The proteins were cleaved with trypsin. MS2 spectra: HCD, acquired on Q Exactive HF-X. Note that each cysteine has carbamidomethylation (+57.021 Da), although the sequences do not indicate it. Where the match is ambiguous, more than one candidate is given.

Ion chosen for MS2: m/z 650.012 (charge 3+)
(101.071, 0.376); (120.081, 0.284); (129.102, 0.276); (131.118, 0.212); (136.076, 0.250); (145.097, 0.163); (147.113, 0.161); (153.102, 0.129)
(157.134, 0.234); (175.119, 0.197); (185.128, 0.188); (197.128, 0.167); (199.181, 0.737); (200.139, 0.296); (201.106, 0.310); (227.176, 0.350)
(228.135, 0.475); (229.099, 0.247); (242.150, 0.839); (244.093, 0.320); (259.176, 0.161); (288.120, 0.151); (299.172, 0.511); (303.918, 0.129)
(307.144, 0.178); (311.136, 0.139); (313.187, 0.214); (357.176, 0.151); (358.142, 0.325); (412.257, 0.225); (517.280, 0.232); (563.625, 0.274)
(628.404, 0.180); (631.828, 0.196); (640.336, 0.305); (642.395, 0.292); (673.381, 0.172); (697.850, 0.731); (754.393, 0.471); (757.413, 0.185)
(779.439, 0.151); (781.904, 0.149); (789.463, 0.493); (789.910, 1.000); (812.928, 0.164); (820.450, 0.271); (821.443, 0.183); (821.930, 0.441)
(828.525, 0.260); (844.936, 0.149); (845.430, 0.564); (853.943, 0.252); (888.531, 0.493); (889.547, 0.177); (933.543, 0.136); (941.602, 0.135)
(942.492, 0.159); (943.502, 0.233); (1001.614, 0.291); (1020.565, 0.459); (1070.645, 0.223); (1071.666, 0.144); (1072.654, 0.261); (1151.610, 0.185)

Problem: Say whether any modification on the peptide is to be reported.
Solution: No.

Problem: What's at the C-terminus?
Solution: Lysine (K).

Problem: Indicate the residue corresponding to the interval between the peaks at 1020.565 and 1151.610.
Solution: With a residue mass of 131.040, methionine (M) matches the gap of 131.045.

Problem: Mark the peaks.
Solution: 147.113 (y1); 307.144 (y2); 517.280 (y4); 673.381 (y5); 820.450 (y6); 1020.565 (y8); 1151.610 (y9); 640.336 (y10²⁺); 697.850 (y11²⁺); 754.393 (y12²⁺); 789.910 (y13²⁺); 853.943 (y14²⁺); 242.150 (b3); 821.443 (b15²⁺); 129.102 (y1-H2O); 631.828 (y10-NH3²⁺); 844.936 (y14-H2O²⁺); 845.430 (y14-NH3²⁺); 812.928 (b15-NH3²⁺); 101.071 (a2); 313.187 (internal ALQ); 357.176 (internal IDQ); 120.081 (Imm-F)

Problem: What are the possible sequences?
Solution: GALQAIDQMSLFRPLCK (high, 99%)

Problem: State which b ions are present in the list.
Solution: b3 and b15.

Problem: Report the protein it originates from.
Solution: 2-hydroxyacyl-CoA lyase 2 (Ilvbl, Q8BU33), residues 158 to 174.

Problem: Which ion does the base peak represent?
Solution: m/z 789.910 is labelled y13²⁺, which refers to the last 13 residues (AIDQMSLFRPLCK), charge 2+.

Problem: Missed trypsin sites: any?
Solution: No.